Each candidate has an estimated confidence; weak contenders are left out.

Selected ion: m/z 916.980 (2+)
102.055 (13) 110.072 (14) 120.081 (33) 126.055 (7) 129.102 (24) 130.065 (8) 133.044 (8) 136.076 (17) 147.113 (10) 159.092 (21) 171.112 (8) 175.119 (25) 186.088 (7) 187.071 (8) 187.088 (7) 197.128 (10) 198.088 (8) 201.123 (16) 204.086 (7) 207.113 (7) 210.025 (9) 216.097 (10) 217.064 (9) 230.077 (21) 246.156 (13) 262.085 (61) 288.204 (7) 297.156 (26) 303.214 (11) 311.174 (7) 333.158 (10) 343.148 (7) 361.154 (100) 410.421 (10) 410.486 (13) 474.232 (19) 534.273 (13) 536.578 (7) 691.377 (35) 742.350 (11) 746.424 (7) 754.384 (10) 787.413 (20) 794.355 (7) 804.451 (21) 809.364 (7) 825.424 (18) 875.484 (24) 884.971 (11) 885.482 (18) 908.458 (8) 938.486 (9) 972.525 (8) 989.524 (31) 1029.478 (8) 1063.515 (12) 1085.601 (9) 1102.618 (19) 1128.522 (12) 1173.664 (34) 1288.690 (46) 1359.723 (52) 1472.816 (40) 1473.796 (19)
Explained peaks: 175.119 -> y1 +R, 303.214 -> y2 +K, 691.377 -> y6, 804.451 -> y7 +I, 875.484 -> y8 +A, 989.524 -> y9 +N, 1102.618 -> y10 +L, 1173.664 -> y11 +A, 1288.690 -> y12 +D, 1359.723 -> y13 +A, 1472.816 -> y14 +L, 262.085 -> b2 +M[Oxidation]N, 361.154 -> b3 +V, 474.232 -> b4 +L, 972.525 -> y9-NH3, 1085.601 -> y10-NH3, 198.088 -> b2-CH4SO, 297.156 -> b3-CH4SO, 343.148 -> b3-H2O, 333.158 -> a3, 908.458 -> precursor-NH3++, 186.088 -> int NA, 187.071 -> int AD, 201.123 -> int IS, 102.055 -> immonium E
Top hit: M[Oxidation]NVLADALNAISTAEKR
Probability correct: 0.99
Mods: oxidation on M1
Chemical formula: C76H133N23O27S
Calculated mass: 1831.9462 Da
Source protein: 40S ribosomal protein S15a (DPMN_024297, A0A9D4LNM8)
Order taken from the database: M1-N2, S12-E15

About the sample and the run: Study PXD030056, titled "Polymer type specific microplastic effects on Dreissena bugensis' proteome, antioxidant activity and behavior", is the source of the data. Species: Dreissena rostriformis bugensis. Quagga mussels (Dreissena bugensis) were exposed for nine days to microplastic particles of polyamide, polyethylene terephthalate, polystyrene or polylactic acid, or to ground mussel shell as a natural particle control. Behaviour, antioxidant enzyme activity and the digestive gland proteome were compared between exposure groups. Protease: trypsin. Recorded on Q Exactive HF-X.